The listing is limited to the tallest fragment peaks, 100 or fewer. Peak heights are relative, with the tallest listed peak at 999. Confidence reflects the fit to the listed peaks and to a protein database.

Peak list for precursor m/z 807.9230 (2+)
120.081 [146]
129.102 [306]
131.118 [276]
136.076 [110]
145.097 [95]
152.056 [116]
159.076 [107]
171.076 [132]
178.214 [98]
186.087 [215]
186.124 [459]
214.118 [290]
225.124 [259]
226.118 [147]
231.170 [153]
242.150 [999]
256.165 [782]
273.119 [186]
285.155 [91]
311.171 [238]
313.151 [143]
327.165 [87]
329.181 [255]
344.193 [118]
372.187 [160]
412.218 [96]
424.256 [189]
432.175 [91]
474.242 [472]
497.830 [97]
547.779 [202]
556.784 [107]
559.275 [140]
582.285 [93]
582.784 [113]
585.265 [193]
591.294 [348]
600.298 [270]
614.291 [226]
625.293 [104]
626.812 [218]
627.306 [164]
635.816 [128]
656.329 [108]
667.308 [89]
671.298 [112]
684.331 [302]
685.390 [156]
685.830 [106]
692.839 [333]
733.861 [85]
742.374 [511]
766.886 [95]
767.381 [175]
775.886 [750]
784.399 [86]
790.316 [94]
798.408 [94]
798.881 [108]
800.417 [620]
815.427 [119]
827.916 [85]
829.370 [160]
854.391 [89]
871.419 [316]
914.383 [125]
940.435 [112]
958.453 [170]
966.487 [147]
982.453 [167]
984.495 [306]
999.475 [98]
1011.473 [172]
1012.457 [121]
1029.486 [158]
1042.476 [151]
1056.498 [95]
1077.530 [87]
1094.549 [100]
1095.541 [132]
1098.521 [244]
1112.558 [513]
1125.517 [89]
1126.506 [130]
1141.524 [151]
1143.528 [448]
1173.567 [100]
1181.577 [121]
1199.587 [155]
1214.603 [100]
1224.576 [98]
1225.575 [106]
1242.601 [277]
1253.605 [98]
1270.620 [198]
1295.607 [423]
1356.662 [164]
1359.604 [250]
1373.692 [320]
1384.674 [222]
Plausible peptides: {"IQSLKDDPSQSANVL": 0.99}
Formula: C68H115N19O26
Calculated monoisotopic mass: 1613.8261 Da
From protein: Immunoglobulin G-binding protein A (spa, P38507)
Taxon: Staphylococcus aureus
Precursor neutral mass: 1613.831 Da
Order not shown by the fragments: I1-Q2, K5-D6, P8-S9
Peak assignments: 159.076 is internal SA, 186.087 is internal AN, 186.124 is internal NV-CO, 214.118 is internal NV, 225.124 is b2-NH3+, 231.170 is y2+, 242.150 is b2+, 273.119 is internal SAN, 285.155 is internal ANV, 311.171 is b3-H2O+, 313.151 is internal PSQ, 329.181 is b3+, 372.187 is internal SANV, 424.256 is b4-H2O+, 547.779 is b10-H2O++, 556.784 is b10++, 585.265 is internal PSQSAN, 591.294 is b11-H2O++, 600.298 is b11++, 626.812 is b12-H2O++, 627.306 is b12-NH3++, 635.816 is b12++, 684.331 is b13-NH3++, 685.390 is b6+, 692.839 is b13++, 733.861 is b14-NH3++, 742.374 is b14++, 798.408 is y8-NH3+, 800.417 is b7+, 815.427 is y8+, 966.487 is b9-H2O+, 984.495 is b9+, 1094.549 is b10-H2O+, 1095.541 is b10-NH3+, 1112.558 is b10+, 1173.567 is y11+, 1181.577 is b11-H2O+, 1199.587 is b11+, 1253.605 is b12-NH3+, 1270.620 is b12+, 1356.662 is y13-NH3+, 1373.692 is y13+, 1384.674 is b13+

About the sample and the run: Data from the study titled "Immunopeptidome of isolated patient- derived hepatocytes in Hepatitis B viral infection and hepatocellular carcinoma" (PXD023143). Organism of origin: Homo sapiens. The sample: extract: HLA-I bound peptides (immunoprecipitation). Note that the peptides were measured with no protease digestion. The measurements used Orbitrap Fusion Lumos as the mass spectrometer and HCD for fragmentation.